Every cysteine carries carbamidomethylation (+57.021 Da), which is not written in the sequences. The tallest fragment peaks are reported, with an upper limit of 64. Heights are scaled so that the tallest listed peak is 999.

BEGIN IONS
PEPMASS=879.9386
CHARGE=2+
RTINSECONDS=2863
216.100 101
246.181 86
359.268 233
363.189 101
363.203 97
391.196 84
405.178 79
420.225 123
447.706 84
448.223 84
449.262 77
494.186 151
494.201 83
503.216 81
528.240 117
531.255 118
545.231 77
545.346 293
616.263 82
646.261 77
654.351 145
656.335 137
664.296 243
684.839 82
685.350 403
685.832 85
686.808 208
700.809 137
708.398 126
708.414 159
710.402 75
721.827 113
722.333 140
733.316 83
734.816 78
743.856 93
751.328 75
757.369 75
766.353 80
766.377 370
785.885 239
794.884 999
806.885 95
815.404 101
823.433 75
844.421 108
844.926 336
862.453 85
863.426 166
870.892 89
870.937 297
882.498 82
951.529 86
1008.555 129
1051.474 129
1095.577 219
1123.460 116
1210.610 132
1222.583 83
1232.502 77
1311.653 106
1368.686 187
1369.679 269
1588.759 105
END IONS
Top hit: AVGYGTDSGKDYWLVK, 0.99
Modifications: none | Elemental formula: C81H119N19O25 | Precursor mass error: +0.1 ppm | Share of listed intensity explained: 60% | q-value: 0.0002 | Measured neutral mass: 1757.863 Da | Residues whose order the peaks leave open: none
Ion assignments: {"246.181": "y2", "359.268": "y3", "363.203": "a4", "391.196": "b4", "420.225": "a5", "448.223": "b5", "531.255": "b6-H2O", "545.346": "y4", "656.335": "y11++", "664.296": "b7", "684.839": "y12++", "700.809": "b13++", "708.414": "y5", "733.316": "b8-H2O", "751.328": "b8", "757.369": "y13-H2O++", "766.377": "y13++", "785.885": "y14-H2O++", "794.884": "y14++", "806.885": "b15++", "823.433": "y6", "844.421": "y15++", "870.937": "prec-H2O++", "951.529": "y7", "1008.555": "y8", "1051.474": "b11", "1095.577": "y9", "1210.610": "y10", "1311.653": "y11", "1368.686": "y12", "1369.679": "y12 isotope", "1588.759": "y14"}

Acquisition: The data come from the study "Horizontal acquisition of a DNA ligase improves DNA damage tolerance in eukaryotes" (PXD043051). Source species: Adineta vaga. Protease: trypsin. Data were collected on timsTOF Pro.